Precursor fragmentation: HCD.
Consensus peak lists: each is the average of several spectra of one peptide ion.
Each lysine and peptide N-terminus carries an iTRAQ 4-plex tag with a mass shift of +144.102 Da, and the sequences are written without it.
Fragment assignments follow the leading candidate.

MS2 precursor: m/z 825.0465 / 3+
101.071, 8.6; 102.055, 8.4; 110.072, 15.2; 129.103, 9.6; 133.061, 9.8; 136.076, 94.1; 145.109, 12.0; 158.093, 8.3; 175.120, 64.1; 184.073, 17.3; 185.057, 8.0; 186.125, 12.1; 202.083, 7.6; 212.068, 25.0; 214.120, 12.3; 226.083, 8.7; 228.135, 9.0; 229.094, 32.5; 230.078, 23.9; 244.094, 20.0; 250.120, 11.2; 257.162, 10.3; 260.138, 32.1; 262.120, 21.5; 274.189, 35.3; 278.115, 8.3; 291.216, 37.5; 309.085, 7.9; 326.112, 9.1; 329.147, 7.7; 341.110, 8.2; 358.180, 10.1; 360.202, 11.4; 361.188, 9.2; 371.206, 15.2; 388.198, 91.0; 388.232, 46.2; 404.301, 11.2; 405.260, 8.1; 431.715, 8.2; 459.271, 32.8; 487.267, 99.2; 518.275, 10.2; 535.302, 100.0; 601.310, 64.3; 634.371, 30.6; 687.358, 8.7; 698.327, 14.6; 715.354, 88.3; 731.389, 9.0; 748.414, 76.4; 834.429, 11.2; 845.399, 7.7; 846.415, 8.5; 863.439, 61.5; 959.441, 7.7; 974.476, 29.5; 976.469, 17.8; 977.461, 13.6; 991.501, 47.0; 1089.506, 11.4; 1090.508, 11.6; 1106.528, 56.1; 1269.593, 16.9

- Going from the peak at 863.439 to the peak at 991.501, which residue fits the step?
  The interval measures 128.062 and matches glutamine (Q), residue mass 128.059.

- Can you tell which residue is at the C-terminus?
  R, arginine.

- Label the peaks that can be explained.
  175.120 y1 +R; 274.189 y2 +V; 388.232 y3 +N; 535.302 y4 +F; 634.371 y5 +V; 748.414 y6 +N; 863.439 y7 +D; 991.501 y8 +Q; 1106.528 y9 +D; 1269.593 y10 +Y; 260.138 b1 +D; 388.198 b2 +Q; 487.267 b3 +V; 601.310 b4 +N; 715.354 b5 +N; 976.469 b7 +FN; 1090.508 b8 +N; 158.093 y1-NH3; 257.162 y2-NH3; 371.206 y3-NH3; 518.275 y4-NH3; 731.389 y6-NH3; 846.415 y7-NH3; 974.476 y8-NH3; 1089.506 y9-NH3; 698.327 b5-NH3; 845.399 b6-NH3; 959.441 b7-NH3; 360.202 a2; 459.271 a3; 687.358 a5; 186.125 int VN-CO; 202.083 int DN-CO; 214.120 int VN; 228.135 int QV; 229.094 int NN; 230.078 int DN; 244.094 int DQ; 250.120 int NY-CO; 262.120 int NF; 278.115 int NY; 329.147 int DNV; 361.188 int NVF; 101.071 immonium Q; 136.076 immonium Y; 145.109 tag ion; 977.461 b7 13C

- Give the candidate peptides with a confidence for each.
  DQVNNFNNNYDQDNVFNVR
Assignment confidence: 99%

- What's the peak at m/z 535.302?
  m/z 535.302 is assigned as y4, that is, the last 4 residues (FNVR), charge 1+.